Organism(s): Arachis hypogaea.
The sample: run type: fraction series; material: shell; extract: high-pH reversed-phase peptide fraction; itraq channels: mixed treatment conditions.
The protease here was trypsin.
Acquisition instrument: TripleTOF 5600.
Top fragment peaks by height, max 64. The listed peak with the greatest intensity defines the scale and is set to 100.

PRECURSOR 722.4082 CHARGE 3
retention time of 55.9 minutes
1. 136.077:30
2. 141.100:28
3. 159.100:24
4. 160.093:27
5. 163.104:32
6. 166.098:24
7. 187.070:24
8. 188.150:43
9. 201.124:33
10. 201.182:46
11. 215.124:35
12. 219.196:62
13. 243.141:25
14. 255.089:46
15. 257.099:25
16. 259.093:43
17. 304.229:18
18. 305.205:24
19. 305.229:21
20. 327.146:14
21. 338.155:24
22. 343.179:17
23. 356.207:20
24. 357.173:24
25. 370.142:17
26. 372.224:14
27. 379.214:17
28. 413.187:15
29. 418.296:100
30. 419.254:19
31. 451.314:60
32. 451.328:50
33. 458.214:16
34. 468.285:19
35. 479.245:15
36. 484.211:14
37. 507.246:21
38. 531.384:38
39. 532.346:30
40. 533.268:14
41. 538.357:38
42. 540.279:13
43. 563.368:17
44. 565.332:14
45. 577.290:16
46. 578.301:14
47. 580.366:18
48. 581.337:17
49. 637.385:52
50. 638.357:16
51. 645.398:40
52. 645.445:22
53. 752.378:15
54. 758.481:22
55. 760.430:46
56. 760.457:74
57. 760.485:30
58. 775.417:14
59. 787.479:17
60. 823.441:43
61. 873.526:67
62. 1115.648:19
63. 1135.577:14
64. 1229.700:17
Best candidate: (itraq8)-LLNDILENIGEGEK(itraq8) - 99%
Mods: an iTRAQ 8-plex tag on the N-terminus and an iTRAQ 8-plex tag on K14
Molecular formula: C81[13C]14H161N23[15N]2O31
Calculated monoisotopic mass: 2164.2201 Da
Mass error: -8.0 ppm
Backbone bonds with an ion: 10 of 13
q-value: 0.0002
Organism: Arachis hypogaea
Peaks accounted for:
mz,ion
357.173,internal LEN
418.296,b1
451.314,y1
531.384,b2
580.366,y2
637.385,y3
760.457,b4
823.441,y5
873.526,b5
1115.648,b7
1229.700,b8